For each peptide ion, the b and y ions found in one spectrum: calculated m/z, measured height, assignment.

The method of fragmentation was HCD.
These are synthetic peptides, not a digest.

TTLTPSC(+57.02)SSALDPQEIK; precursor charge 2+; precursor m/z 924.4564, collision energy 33
147.113 10.0 <y1>
203.103 15.0 <b2>
260.197 7.0 <y2>
316.187 9.0 <b3>
389.239 5.0 <y3>
417.234 12.0 <b4>
457.253 1.0 <y8(2+)>
517.298 1.0 <y4>
614.351 100.0 <y5>
716.343 13.0 <y13(2+)>
729.378 11.0 <y6>
766.867 4.0 <y14(2+)>
842.462 8.0 <y7>
913.499 6.0 <y8>
1000.531 9.0 <y9>
1087.563 11.0 <y10>
1247.594 6.0 <y11>
1334.626 7.0 <y12>
1431.678 29.0 <y13>
1532.726 2.0 <y14>
1645.810 2.0 <y15>

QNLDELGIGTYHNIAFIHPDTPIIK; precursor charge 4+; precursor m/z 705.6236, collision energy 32
147.113 36.0 <y1>
243.109 26.0 <b2>
260.197 25.0 <y2>
345.206 2.0 <y9(3+)>
356.193 11.0 <b3>
392.234 18.0 <y7(2+)>
460.764 22.0 <y8(2+)>
470.334 14.0 <y4>
517.306 4.0 <y9(2+)>
539.303 9.0 <y14(3+)>
571.381 24.0 <y5>
590.840 4.0 <y10(2+)>
593.658 5.0 <y15(3+)>
600.262 3.0 <b5>
627.340 4.0 <y16(3+)>
646.348 28.0 <y17(3+)>
682.900 4.0 <y12(2+)>
684.042 8.0 <y18(3+)>
686.408 6.0 <y6>
703.049 44.0 <y19(3+)>
739.922 12.0 <y13(2+)>
740.744 23.0 <y20(3+)>
770.368 4.0 <b7>
783.461 100.0 <y7>
783.758 4.0 <y21(3+)>
808.451 20.0 <y14(2+)>
816.405 4.0 <b22(3+)>
820.407 3.0 <b15(2+)>
822.101 10.0 <y22(3+)>
859.795 4.0 <y23(3+)>
883.452 2.0 <b8>
889.983 11.0 <y15(2+)>
920.520 18.0 <y8>
940.507 6.0 <y16(2+)>
969.018 27.0 <y17(2+)>
1025.560 3.0 <y18(2+)>
1033.604 5.0 <y9>
1054.070 10.0 <y19(2+)>
1110.612 5.0 <y20(2+)>
1180.672 5.0 <y10>
1232.647 2.0 <y22(2+)>
1251.710 9.0 <y11>

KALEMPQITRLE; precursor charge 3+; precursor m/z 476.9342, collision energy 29
148.060 7.0 <y1>
200.139 2.0 <b2>
259.650 1.0 <y4(2+)>
261.145 4.0 <y2>
313.223 6.0 <b3>
316.192 5.0 <y5(2+)>
335.683 2.0 <b6(2+)>
399.713 4.0 <b7(2+)>
417.246 9.0 <y3>
428.748 64.0 <y7(2+)>
442.266 44.0 <b4>
494.268 2.0 <y8(2+)>
518.293 98.0 <y4>
573.307 94.0 <b5>
584.829 4.0 <b10(2+)>
631.377 100.0 <y5>
641.371 2.0 <b11(2+)>
670.359 11.0 <b6>
759.436 19.0 <y6>
798.418 23.0 <b7>
856.489 13.0 <y7>